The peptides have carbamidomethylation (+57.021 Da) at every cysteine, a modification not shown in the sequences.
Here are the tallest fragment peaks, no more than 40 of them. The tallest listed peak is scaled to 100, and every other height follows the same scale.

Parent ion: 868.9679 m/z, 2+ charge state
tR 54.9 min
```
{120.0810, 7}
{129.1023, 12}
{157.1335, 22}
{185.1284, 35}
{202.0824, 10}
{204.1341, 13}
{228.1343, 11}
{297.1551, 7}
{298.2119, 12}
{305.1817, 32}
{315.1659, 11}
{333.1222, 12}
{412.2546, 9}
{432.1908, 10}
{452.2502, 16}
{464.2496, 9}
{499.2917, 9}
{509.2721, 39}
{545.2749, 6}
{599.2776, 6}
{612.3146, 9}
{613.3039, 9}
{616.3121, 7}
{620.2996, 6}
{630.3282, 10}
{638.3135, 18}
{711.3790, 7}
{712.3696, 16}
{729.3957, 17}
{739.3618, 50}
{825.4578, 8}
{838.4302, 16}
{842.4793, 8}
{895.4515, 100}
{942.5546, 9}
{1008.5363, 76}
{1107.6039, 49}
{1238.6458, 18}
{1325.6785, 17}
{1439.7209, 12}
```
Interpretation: not identified
Measured neutral mass: 1735.921 Da

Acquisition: The peptides come from proteins digested with trypsin. Fragmentation by HCD.